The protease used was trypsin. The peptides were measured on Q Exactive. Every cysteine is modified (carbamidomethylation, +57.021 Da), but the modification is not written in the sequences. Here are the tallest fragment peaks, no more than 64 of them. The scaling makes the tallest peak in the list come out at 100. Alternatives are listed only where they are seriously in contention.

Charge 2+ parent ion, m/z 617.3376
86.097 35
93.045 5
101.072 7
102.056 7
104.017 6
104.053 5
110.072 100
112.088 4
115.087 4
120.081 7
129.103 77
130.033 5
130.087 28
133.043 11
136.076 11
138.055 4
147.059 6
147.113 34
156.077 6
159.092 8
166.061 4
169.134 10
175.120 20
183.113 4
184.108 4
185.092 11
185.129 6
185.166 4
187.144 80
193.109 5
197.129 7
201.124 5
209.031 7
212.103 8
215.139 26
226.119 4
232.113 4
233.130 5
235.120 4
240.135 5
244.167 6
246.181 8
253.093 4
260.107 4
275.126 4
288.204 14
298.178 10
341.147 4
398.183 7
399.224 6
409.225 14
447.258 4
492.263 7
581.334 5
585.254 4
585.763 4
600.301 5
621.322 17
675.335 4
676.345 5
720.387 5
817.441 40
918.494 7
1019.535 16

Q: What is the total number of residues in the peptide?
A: The peptide has 12 residues.

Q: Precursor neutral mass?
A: It is 1232.661 Da, since (m/z − 1.00728) × 2 gives that value.

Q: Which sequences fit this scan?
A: TITTPVSSTQAK
Match confidence: firm
Runners-up: none

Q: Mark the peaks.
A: 86.10 [L/I immonium], 101.07 [Q immonium], 129.10 [y1-H2O], 130.09 [y1-NH3], 147.11 [y1], 187.14 [a2], 197.13 [b2-H2O], 201.12 [y2-NH3], 215.14 [b2], 298.18 [b3-H2O], 399.22 [b4-H2O], 409.23 [y8^2], 447.26 [y4], 600.30 [int PVSSTQ], 621.32 [y6], 720.39 [y7], 817.44 [y8], 918.49 [y9], 1019.54 [y10]